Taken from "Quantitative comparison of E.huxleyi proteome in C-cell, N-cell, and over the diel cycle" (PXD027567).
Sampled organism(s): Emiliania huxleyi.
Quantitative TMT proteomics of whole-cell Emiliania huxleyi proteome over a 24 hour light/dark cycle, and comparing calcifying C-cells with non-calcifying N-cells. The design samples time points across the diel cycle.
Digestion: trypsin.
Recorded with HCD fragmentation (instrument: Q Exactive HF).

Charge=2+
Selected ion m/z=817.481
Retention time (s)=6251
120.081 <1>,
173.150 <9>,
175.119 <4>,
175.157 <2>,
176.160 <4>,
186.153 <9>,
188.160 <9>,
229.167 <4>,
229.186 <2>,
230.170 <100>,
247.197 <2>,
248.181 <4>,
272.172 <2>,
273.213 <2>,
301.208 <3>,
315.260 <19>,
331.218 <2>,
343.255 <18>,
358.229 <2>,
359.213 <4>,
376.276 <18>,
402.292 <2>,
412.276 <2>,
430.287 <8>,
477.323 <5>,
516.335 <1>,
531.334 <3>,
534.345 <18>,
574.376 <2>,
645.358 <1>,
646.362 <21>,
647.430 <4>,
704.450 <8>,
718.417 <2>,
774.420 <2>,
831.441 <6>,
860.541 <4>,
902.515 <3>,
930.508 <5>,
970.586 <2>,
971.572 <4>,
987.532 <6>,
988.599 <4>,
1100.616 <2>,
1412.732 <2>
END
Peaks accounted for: {"376.276": "y1 +K(tmt)", "477.323": "y2 +T", "534.345": "y3 +G", "647.430": "y4 +I", "704.450": "y5 +G", "860.541": "y7 +GV", "988.599": "y8 +Q", "343.255": "b1 +(tmt)-I", "430.287": "b2 +S", "531.334": "b3 +T", "646.362": "b4 +D", "774.420": "b5 +Q", "831.441": "b6 +G", "930.508": "b7 +V", "987.532": "b8 +G", "1100.616": "b9 +I", "516.335": "y3-H2O", "970.586": "y8-H2O", "971.572": "y8-NH3", "412.276": "b2-H2O", "315.260": "a1", "402.292": "a2", "902.515": "a7", "230.170": "tag ion"}
Shortlist:
- (tmt)-ISTDQGVGIGTK(tmt) (prob. 0.99)
Molecular formula: C65[13C]8H126N16[15N]2O23 | Theoretical neutral mass: 1632.9452 Da | Share of listed intensity explained: 79% | Cleavages seen: 11 of 11 | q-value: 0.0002 | Stretches of unproven order: none